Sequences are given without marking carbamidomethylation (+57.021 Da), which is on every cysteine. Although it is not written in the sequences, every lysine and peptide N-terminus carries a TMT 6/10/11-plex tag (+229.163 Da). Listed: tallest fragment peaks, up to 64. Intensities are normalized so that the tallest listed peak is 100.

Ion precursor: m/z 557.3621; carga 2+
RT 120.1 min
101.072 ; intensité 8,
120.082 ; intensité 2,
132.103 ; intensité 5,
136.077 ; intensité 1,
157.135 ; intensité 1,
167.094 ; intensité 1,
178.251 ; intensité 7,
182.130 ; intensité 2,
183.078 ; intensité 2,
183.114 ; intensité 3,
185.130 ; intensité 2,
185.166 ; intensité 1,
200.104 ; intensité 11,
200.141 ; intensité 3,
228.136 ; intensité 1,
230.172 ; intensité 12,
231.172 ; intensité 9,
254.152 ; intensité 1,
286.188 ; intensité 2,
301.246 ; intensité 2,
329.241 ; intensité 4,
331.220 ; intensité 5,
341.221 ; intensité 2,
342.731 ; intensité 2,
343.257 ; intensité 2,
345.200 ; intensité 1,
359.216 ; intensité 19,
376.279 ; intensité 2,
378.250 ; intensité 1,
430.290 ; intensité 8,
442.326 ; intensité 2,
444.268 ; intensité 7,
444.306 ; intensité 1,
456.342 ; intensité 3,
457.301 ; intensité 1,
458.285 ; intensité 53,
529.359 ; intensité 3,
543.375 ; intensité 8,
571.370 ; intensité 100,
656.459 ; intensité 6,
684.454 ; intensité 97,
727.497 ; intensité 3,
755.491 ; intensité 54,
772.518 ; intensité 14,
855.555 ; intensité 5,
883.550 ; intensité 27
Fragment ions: 101.072 imm(Q), 132.103 y1, 157.135 internal LA-28, 185.130 internal LA, 200.104 internal AQ, 200.141 internal QV-28, 228.136 internal QV, 230.172 cleaved tag, 231.172 y2, 331.220 a1, 341.221 y3-18, 359.216 b1, 430.290 a2, 458.285 b2, 543.375 a3, 571.370 b3, 656.459 a4, 684.454 b4, 727.497 a5, 755.491 b5, 855.555 a6, 883.550 b6
Interpretation: EVLLAQVL
Confidence in the match: 0.99
PTMs: only the fixed ones | Elemental formula: C49[13C]4H93N10[15N]O14 | Bonds covered: 7 of 7 | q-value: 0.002 | Protein match: Large ribosomal subunit protein uL10 (rplJ, B8G1V2) | Location: 131-138 | Organism: Desulfitobacterium hafniense | Neutral mass: 1112.710 Da | Order not fixed by the main ion series: none

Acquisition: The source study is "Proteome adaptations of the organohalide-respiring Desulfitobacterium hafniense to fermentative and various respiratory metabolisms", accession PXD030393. Sample from Desulfitobacterium hafniense DCB-2. Recorded for this sample: strain: DCB-2; material: cells; extract: OFF-Gel peptide fraction; fraction: 01. Proteins were proteolysed with trypsin. Recorded with HCD fragmentation (instrument: Orbitrap Fusion Lumos).